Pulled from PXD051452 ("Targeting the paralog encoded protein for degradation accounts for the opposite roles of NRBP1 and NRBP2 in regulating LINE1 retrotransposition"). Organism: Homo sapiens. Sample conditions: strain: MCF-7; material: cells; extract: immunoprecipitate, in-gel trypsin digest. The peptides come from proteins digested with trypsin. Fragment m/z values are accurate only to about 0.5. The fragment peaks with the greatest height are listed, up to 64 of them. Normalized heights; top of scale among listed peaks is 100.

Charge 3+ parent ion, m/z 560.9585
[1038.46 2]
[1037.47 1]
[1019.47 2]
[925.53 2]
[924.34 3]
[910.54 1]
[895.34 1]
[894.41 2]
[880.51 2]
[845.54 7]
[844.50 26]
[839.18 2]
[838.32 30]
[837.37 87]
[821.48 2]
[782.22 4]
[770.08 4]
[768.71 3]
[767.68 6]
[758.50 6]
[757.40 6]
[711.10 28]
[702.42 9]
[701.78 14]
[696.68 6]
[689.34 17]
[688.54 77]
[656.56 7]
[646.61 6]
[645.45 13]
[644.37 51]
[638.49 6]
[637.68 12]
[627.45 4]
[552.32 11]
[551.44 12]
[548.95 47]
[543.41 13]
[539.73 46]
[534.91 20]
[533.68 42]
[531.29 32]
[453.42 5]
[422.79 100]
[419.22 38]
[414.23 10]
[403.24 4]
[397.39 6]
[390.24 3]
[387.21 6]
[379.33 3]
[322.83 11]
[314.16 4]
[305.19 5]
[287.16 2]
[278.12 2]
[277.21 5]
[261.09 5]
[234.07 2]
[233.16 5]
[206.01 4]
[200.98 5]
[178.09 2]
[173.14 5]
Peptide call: M(ox)LETKW(diox)SLLQQQK [probable, 85%]
Mods: oxidation on M1 and dioxidation on W6; Mass error: -0.9 ppm; Bond coverage: 7 of 12; Taxon: Homo sapiens; Order taken from the database: M1-L2, T4-W6, Q11-K13
Assigned peaks:
[1038.46 2] = unknown
[1037.47 1] = b8
[1019.47 2] = unknown
[925.53 2] = b7 isotope
[924.34 3] = b7
[910.54 1] = unknown
[895.34 1] = unknown
[894.41 2] = unknown
[880.51 2] = unknown
[845.54 7] = y7 isotope
[844.50 26] = y7
[839.18 2] = unknown
[838.32 30] = b6 isotope
[837.37 87] = b6
[821.48 2] = unknown
[782.22 4] = unknown
[770.08 4] = unknown
[768.71 3] = unknown
[767.68 6] = unknown
[758.50 6] = unknown
[757.40 6] = y6
[711.10 28] = y11^2
[702.42 9] = unknown
[701.78 14] = y11-18^2
[696.68 6] = unknown
[689.34 17] = unknown
[688.54 77] = unknown
[656.56 7] = unknown
[646.61 6] = unknown
[645.45 13] = y5 isotope
[644.37 51] = y5
[638.49 6] = unknown
[637.68 12] = y10-18^2 or y10-17^2
[627.45 4] = unknown
[552.32 11] = unknown
[551.44 12] = unknown
[548.95 47] = unknown
[543.41 13] = unknown
[539.73 46] = unknown
[534.91 20] = unknown
[533.68 42] = unknown
[531.29 32] = y4
[453.42 5] = unknown
[422.79 100] = y7^2
[419.22 38] = b6^2
[414.23 10] = y7-17^2 or y7-18^2
[403.24 4] = y3
[397.39 6] = unknown
[390.24 3] = b3
[387.21 6] = unknown
[379.33 3] = y6^2
[322.83 11] = y5^2
[314.16 4] = unknown
[305.19 5] = unknown
[287.16 2] = unknown
[278.12 2] = unknown
[277.21 5] = unknown
[261.09 5] = b2
[234.07 2] = unknown
[233.16 5] = a2
[206.01 4] = unknown
[200.98 5] = unknown
[178.09 2] = unknown
[173.14 5] = unknown